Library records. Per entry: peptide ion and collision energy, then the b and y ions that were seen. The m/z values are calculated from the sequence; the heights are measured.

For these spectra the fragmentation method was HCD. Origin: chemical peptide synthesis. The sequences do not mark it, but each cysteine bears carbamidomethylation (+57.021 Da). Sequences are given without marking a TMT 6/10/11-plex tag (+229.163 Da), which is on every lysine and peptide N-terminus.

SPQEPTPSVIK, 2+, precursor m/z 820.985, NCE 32
317.202 ... 100 (b1)
376.276 ... 64 (y1)
386.760 ... 7 (y5(2+))
414.255 ... 2 (b2)
485.810 ... 2 (y7(2+))
489.360 ... 35 (y2)
542.314 ... 23 (b3)
550.332 ... 1 (y8(2+))
588.428 ... 11 (y3)
662.887 ... 20 (y10(2+))
671.356 ... 78 (b4)
675.460 ... 5 (y4)
768.409 ... 5 (b5)
772.513 ... 68 (y5)
869.457 ... 19 (b6)
873.561 ... 7 (y6)
970.613 ... 76 (y7)
1053.541 ... 5 (b8)
1099.656 ... 9 (y8)
1152.610 ... 9 (b9)
1227.715 ... 2 (y9)
1265.694 ... 7 (b10)
1324.767 ... 27 (y10)

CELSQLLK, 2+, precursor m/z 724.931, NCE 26
376.276 ... 100 (y1)
390.201 ... 37 (b1)
489.360 ... 45 (y2)
519.243 ... 60 (b2)
602.444 ... 35 (y3)
632.328 ... 51 (b3)
719.360 ... 29 (b4)
730.502 ... 24 (y4)
817.534 ... 65 (y5)
847.418 ... 32 (b5)
930.619 ... 44 (y6)
960.502 ... 72 (b6)
1059.661 ... 43 (y7)
1073.586 ... 70 (b7)

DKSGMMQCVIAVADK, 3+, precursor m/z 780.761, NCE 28
331.208 ... 1 (y4(2+))
345.197 ... 8 (b1)
351.731 ... 1 (b2(2+))
376.276 ... 49 (y1)
423.758 ... 2 (b4(2+))
489.278 ... 15 (b5(2+))
491.303 ... 23 (y2)
554.798 ... 15 (b6(2+))
562.340 ... 56 (y3)
618.828 ... 41 (b7(2+))
661.408 ... 41 (y4)
698.843 ... 100 (b8(2+))
732.445 ... 65 (y5)
747.888 ... 8 (y11(2+))
748.377 ... 81 (b9(2+))
804.919 ... 53 (b10(2+))
840.438 ... 39 (b11(2+))
845.529 ... 43 (y6)
889.972 ... 8 (b12(2+))
925.491 ... 2 (b13(2+))
944.598 ... 10 (y7)
977.549 ... 7 (b5)
983.004 ... 3 (b14(2+))
998.543 ... 3 (y14(2+))
1104.628 ... 22 (y8)
1108.589 ... 7 (b6)
1232.687 ... 3 (y9)
1236.648 ... 8 (b7)
1363.728 ... 1 (y10)
1396.679 ... 4 (b8)
1495.747 ... 5 (b9)
1608.831 ... 2 (b10)

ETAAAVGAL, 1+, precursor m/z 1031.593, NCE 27
359.213 ... 10 (b1)
460.260 ... 10 (b2)
531.298 ... 21 (b3)
602.335 ... 42 (b4)
673.372 ... 83 (b5)
772.440 ... 100 (b6)
829.462 ... 34 (b7)
900.499 ... 45 (b8)

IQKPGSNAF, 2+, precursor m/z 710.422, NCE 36
166.086 ... 5 (y1)
237.123 ... 3 (y2)
343.254 ... 53 (b1)
351.166 ... 1 (y3)
463.315 ... 3 (b4(2+))
471.313 ... 54 (b2)
491.826 ... 16 (b5(2+))
535.342 ... 26 (b6(2+))
592.273 ... 51 (y6)
592.364 ... 100 (b7(2+))
627.882 ... 41 (b8(2+))
828.571 ... 20 (b3)
949.530 ... 23 (y7)
1077.589 ... 20 (y8)